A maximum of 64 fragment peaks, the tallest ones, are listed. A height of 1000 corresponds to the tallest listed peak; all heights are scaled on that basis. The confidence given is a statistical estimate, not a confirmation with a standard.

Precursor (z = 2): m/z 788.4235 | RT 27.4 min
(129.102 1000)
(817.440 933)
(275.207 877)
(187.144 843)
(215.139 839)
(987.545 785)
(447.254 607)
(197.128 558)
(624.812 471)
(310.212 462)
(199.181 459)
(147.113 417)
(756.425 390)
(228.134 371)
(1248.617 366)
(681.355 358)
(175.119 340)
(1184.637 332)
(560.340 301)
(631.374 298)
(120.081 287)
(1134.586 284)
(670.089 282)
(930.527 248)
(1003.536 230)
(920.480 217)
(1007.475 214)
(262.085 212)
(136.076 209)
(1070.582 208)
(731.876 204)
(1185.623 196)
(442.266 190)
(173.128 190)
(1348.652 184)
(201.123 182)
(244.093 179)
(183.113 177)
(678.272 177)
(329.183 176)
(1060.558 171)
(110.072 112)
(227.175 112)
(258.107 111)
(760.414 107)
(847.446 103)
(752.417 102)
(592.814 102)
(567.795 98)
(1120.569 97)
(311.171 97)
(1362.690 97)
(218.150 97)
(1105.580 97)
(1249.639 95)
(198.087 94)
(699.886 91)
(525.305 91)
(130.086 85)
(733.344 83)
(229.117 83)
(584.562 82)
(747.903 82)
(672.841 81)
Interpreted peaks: y1-H2O = 129.102, y1-NH3 = 130.086, y1 = 147.113, a2 = 187.144, b2-H2O = 197.128, b2 = 215.139, int LN = 228.134, int GEA = 258.107, int NM(ox) = 262.085, y2 = 275.207, b3-H2O = 310.212, int TLN-H2O = 311.171, int TLN = 329.183, b4 = 442.266, y4 = 447.254, b5-CH4SO = 525.305, y5 = 560.340, y11(2+) = 567.795, y12-CH4SO(2+) = 592.814, y12(2+) = 624.812, y6 = 631.374, y13-NH3(2+) = 672.841, y13(2+) = 681.355, y14-CH4SO(2+) = 699.886, y14(2+) = 731.876, precursor-CH4SO(2+) = 756.425, y7 = 760.414, y8 = 817.440, y9 = 930.527, y10 = 987.545, y11-CH4SO = 1070.582, y11 = 1134.586, y12 = 1248.617
Best hit: ITLNM(ox)GLGEAIGDKK - 0.99
PTMs: oxidation on M5
Elemental formula: C67H118N18O23S
Calculated monoisotopic mass: 1574.8338 Da
Backbone bonds with an ion: 13 of 14
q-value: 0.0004
Observed mass: 1574.832 Da
Residues whose order the peaks leave open: G12-D13

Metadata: The protease used was trypsin. For these measurements the instrument was Q Exactive.